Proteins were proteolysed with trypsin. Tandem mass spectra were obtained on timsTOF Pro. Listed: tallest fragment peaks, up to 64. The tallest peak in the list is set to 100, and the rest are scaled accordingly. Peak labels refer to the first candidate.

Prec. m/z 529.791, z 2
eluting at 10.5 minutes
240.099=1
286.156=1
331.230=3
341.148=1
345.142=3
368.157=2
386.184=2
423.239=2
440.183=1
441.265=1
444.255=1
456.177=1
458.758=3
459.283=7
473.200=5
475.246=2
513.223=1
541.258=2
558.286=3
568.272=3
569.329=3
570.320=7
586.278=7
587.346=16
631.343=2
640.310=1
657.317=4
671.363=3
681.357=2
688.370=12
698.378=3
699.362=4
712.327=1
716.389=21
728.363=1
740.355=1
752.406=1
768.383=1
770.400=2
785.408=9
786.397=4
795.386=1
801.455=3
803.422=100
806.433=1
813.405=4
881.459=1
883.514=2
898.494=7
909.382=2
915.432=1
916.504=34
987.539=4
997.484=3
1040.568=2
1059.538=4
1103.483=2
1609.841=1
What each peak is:
- y3, 331.230
- y8 2+, 458.758
- y4, 459.283
- y5-NH3, 570.320
- y5, 587.346
- y6-H2O, 698.378
- y6-NH3, 699.362
- y6, 716.389
- y7-H2O, 785.408
- y7-NH3, 786.397
- y7, 803.422
- y8-H2O, 898.494
- y8, 916.504
- y9, 987.539
Assignment: AALSEQQLAK
Confidence in the match: 0.99
Modifications: none
Share of listed intensity explained: 68%
Cleavages seen: 7 of 9
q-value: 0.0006